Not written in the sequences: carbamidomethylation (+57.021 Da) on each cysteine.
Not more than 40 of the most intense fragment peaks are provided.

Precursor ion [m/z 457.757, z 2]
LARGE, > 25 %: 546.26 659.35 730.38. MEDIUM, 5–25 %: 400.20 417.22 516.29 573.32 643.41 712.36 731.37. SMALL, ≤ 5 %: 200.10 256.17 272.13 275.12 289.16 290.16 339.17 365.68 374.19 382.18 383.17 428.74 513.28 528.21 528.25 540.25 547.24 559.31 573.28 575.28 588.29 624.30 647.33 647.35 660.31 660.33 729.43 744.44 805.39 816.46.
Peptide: AIALEQGGR, 0.99
Modified residues: none
Chemical formula: C38H67N13O13
Calculated mass: 913.4981 Da
Share of listed intensity explained: 63%
Organism: Caulobacter vibrioides
Neutral mass: 913.499 Da
Assignments: 730.38 -> y7+ | 546.26 -> y5+ | 659.35 -> y6+ | 417.22 -> y4+ | 272.13 -> y3-NH3+ | 289.16 -> y3+ | 256.17 -> b3+

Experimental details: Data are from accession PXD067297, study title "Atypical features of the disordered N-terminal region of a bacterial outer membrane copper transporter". The sample is from Caulobacter vibrioides NA1000. The sample: strain: NA1000; medium: PYE. Cleaved with trypsin. Instrument: timsTOF Pro.